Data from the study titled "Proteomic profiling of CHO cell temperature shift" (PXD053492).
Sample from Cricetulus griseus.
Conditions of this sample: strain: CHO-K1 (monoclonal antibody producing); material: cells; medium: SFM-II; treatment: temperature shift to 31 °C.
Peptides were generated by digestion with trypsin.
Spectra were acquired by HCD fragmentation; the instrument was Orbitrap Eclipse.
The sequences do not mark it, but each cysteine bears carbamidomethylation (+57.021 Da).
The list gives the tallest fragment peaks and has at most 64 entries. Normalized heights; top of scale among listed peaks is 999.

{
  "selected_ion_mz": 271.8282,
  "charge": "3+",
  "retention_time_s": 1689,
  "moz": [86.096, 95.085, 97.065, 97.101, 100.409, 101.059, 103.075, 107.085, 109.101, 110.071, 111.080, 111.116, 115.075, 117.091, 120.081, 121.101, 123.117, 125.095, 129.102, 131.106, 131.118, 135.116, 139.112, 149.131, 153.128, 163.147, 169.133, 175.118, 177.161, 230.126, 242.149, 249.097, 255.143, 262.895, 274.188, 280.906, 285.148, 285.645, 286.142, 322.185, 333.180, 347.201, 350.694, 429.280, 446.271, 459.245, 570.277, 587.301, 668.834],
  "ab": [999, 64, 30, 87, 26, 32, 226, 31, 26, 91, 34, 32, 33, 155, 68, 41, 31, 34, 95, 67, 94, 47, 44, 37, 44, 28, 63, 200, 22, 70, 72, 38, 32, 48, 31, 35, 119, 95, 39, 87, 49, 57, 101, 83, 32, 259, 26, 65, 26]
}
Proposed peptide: LAGLFHR
Estimated probability: 70%
Next best: something unlisted 30%
Precursor neutral mass: 812.463 Da
Marked peaks: imm. L/I (86.096), imm. H (110.071), imm. F (120.081), y(1) (175.118), y(3)++ (230.126), b(3) (242.149), y(6)++ (350.694), y(3) (459.245)